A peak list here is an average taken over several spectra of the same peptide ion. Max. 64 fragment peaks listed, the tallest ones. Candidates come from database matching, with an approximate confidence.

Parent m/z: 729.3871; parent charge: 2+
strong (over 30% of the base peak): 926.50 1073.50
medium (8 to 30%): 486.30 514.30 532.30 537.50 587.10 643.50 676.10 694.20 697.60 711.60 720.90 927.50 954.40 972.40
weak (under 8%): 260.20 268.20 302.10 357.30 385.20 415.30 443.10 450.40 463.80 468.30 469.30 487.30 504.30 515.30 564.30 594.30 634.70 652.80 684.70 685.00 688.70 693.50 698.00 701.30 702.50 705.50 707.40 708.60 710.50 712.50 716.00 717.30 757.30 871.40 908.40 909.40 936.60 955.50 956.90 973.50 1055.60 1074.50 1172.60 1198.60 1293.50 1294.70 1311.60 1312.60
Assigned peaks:
260.20  y2
268.20  b3-H2O
385.20  b4
415.30  y7++
463.80  y8++
468.30  y4-H2O
486.30  y4
487.30  y4 isotope
504.30  a5
514.30  b5-H2O
515.30  b5-H2O isotope
532.30  b5
537.50  y9++
587.10  y10++
643.50  y11++
694.20  y12++
701.30  y6
757.30  b7
871.40  b8
908.40  y8-H2O
926.50  y8
927.50  y8 isotope
954.40  b9-H2O
972.40  b9
973.50  b9 isotope
1073.50  y9
1074.50  y9 isotope
1172.60  y10
1198.60  b11
1311.60  b12
1312.60  b12 isotope
Peptide: ATIVM(+15.99)PQNTPEIK
Confidence in the match: 99%
Mods: oxidation on M5
Monoisotopic mass: 1456.7596 Da
Backbone bonds with an ion: 11 of 12
Protein match: Threonine dehydratase, mitochondrial (SPBC1677.03c, O94634)
Position in protein: 187-199
Organism: Schizosaccharomyces pombe
Order taken from the database: P10-E11

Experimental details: Taxon: Schizosaccharomyces pombe. Fragmented using CID. The fragment scans are low resolution (about ±0.5 m/z).